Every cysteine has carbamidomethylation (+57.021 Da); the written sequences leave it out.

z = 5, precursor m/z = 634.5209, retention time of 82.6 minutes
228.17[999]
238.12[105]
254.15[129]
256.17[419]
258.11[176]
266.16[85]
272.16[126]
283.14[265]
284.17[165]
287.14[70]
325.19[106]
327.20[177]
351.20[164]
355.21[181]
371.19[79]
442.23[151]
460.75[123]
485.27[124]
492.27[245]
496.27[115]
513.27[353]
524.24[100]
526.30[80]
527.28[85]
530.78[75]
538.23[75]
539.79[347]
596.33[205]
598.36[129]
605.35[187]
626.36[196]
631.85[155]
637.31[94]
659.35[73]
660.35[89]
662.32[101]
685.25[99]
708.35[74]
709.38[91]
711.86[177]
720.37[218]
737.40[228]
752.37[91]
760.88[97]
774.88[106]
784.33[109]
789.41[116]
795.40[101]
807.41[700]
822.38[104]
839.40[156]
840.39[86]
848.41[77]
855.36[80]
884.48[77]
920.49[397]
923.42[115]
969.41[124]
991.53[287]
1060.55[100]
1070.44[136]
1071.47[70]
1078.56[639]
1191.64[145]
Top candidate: [Formyl]-KVADALTNAVAHVDDM[Oxidation]PNALSALSDLHAHK
P(correct): 50%
Close rivals: K[Formyl]VADALTNAVAHVDDM[Oxidation]PNALSALSDLHAHK [35%]
The doubt is over which residue is modified.
Assignments, assuming the first: y2 284.17, y3 355.21, y4 492.27, y5 605.35, y6 720.37, y7 807.41, y8 920.49, y8^2+ 460.75, y9 991.53, y9^2+ 496.27, y10 1078.56, y10^2+ 539.79, y11 1191.64, y11^2+ 596.33, y12^2+ 631.85, y14^2+ 737.40, b2 256.17, b3 327.20, b4 442.23, b5 513.27, b6 626.36, b15^2+ 774.88, b16^2+ 848.41, y2-18 266.16, y7-18 789.41, y10-18 1060.55, y10-18^2+ 530.78, b7-18 709.38, b16-18^2+ 839.40, a2 228.17, a5 485.27, a6 598.36, internal ALS-18 254.15, internal ADA 258.11, internal ALS 272.16, internal PNA 283.14, internal TNA 287.14, internal ADAL 371.19

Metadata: Derived from Homo sapiens. Human fingertip amputations were treated with a silicone finger cap with a reservoir from which wound fluid was collected at regular intervals during regeneration. Wound fluid proteomes were profiled by gel-based LC-MS/MS to characterize four clinically defined regeneration phases (coagulation, hypergranulation, proliferation, epithelialization). Each wound fluid sample was separated on a gel and cut into several regions that were measured separately. Sample conditions: material: wound fluid; clinical group: fingertip amputation wound; treatment: silicone finger cap. Cleaved with trypsin. The peptides were measured on Q Exactive HF.